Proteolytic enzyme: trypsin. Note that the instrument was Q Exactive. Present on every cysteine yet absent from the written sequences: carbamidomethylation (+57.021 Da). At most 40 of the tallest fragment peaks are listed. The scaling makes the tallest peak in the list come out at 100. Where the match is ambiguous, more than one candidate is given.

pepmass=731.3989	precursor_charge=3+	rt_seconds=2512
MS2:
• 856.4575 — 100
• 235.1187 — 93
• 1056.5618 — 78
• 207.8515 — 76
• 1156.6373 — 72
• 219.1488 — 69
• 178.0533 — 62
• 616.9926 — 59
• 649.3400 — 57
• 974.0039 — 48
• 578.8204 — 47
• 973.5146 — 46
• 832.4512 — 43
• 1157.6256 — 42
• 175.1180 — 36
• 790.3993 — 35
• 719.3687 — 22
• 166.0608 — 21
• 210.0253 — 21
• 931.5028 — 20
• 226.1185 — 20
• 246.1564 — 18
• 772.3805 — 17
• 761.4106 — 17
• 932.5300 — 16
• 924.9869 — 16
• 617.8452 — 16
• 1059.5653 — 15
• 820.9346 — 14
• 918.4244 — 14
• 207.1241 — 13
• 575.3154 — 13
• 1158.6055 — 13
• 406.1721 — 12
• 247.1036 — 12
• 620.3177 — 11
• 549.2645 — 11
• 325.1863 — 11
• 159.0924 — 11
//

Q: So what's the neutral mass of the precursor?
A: Evaluating 3 × (m/z − 1.00728) gives 2191.175 Da.

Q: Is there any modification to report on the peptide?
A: None to report.

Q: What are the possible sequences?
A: FVPHAVFTHPQVASVGLTER - 0.90

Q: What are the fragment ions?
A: y1 (175.1180), a2 (219.1488), PQV internal (325.1863), y5 (575.3154), y11²⁺ (578.8204), y17³⁺ (616.9926), y18³⁺ (649.3400), y7 (761.4106), y15²⁺ (820.9346), y8 (832.4512), y16²⁺ (856.4575), y17²⁺ (924.9869), y9 (931.5028), y18²⁺ (973.5146), y10 (1059.5653), y11 (1156.6373)